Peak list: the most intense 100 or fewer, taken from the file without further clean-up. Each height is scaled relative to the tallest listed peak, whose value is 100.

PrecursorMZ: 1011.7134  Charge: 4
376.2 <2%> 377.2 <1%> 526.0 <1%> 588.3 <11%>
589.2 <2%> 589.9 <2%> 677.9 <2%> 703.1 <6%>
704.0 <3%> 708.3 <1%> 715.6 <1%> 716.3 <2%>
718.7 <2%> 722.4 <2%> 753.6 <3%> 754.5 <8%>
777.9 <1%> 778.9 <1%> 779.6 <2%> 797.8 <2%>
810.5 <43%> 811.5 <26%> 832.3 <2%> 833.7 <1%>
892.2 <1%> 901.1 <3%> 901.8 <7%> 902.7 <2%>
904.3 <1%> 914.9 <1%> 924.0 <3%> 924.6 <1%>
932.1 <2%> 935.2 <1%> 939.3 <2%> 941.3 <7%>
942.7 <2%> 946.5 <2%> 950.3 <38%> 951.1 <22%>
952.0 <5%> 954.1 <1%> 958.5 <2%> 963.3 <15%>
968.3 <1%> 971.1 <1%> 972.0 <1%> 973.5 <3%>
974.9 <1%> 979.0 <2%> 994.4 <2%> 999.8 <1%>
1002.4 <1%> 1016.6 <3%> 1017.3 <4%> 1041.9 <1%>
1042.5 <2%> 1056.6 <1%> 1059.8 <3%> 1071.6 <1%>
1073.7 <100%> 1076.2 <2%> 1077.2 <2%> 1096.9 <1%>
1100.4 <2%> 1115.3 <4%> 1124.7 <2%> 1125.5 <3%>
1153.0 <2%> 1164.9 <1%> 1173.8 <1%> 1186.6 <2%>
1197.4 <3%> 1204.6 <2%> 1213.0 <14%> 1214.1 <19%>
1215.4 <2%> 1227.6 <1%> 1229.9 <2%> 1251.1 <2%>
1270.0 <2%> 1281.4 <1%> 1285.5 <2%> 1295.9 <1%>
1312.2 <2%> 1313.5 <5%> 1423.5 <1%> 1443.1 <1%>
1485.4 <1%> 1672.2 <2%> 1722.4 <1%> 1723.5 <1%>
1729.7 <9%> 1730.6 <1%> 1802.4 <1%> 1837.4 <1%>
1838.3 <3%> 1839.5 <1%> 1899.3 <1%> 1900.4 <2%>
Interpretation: (+229.16)-M(+15.99)LPHAPGVQMQAIPEDAIPEES(+79.97)GDEDEEDPDK(+229.16) (likely, 70%); alternatively (+229.16)-MLPHAPGVQM(+15.99)QAIPEDAIPEES(+79.97)GDEDEEDPDK(+229.16) (long shot, 30%)
Source protein: Histone deacetylase 1 (Hdac1, O09106)
Ion assignments, assuming the first: y1 at 376.2; y3 at 588.3; y14^2 at 950.3; y19^2 at 1213.0; y29^2 at 1729.7; b13^2 at 810.5; b17^2 at 1016.6; b23-H3PO4^2 at 1313.5; y3 isotope at 589.2

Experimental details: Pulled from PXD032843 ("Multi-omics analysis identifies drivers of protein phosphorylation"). Origin (species): Mus musculus. Experimental condition: strain: Collaborative Cross strains (mixed in multiplex); material: liver; treatment: fasted 6 hours; extract: Fe-NTA phosphopeptide enrichment; multiplexed samples: male and female mice of 58 Collaborative Cross strains plus pooled reference. Proteins were digested with trypsin. Fragmentation: CID. Expect fragment mass errors of up to 0.5 m/z.